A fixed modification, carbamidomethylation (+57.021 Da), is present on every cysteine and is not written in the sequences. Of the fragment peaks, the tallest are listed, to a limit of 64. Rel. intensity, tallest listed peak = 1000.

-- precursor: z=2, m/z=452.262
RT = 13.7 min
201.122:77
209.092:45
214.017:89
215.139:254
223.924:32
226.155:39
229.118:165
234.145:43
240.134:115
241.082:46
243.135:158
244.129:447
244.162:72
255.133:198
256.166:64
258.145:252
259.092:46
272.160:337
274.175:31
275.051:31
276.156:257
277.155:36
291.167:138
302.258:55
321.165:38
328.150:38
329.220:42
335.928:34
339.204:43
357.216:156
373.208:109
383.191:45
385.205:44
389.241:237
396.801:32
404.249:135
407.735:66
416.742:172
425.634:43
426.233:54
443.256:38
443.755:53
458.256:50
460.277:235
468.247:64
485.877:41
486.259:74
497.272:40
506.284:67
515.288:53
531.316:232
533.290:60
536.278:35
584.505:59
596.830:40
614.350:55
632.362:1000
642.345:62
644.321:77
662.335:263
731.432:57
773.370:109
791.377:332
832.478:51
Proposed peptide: AK[Lactyl]TAALEK (confidence 75%)
Ion assignments: {"215.139": "internal LE-CO", "243.135": "internal LE", "244.129": "internal TAA", "255.133": "b2-NH3", "256.166": "internal AAL", "258.145": "b5(2+)", "272.160": "b2", "276.156": "y2", "357.216": "internal TAAL", "373.208": "b3", "389.241": "y3", "407.735": "y7-H2O(2+)", "416.742": "y7(2+)", "426.233": "b4-H2O", "443.256": "precursor-H2O(2+)", "460.277": "y4", "497.272": "b5-H2O", "515.288": "b5", "531.316": "y5", "614.350": "y6-H2O", "632.362": "y6", "832.478": "y7"}

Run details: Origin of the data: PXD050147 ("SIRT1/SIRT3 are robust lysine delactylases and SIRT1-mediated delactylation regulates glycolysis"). organism=Homo sapiens. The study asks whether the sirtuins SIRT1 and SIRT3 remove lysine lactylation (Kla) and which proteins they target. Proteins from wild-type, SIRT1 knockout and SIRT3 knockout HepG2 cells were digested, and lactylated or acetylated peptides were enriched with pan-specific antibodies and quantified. Conditions of this sample: strain: HepG2; material: cells; health: hepatoblastoma; genotype: SIRT1 knockout; extract: lysine lactylation peptide enrichment (pan anti-Kla). Protease: trypsin. Acquisition details: instrument Q Exactive HF, fragmentation HCD.